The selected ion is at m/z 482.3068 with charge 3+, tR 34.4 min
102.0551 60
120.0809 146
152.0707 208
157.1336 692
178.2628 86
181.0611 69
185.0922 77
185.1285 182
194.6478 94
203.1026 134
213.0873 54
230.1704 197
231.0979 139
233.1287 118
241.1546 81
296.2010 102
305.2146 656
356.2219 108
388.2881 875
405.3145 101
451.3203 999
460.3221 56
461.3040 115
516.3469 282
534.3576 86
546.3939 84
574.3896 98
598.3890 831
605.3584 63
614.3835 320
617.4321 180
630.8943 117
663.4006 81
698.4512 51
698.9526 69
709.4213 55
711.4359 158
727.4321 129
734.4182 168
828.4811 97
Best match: ATLK(tmtpro)EFK(tmtpro) (fair, 65%); else ALTK(tmtpro)EFK(tmtpro) (speculative, 30%)
Marked peaks, assuming the first: {"y1": 451.32, "y2": 598.39, "cleaved tag": 305.21, "F immonium": 120.08, "y3": 727.43, "E immonium": 102.06, "y3-H2O": 709.42}

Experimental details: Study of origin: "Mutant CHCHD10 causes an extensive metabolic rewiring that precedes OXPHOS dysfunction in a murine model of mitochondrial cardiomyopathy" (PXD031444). The sample analysed here came from Mus musculus. Recorded for this sample: material: heart. Protein cleavage by trypsin. Instrument = Orbitrap Fusion Lumos; fragmentation = HCD.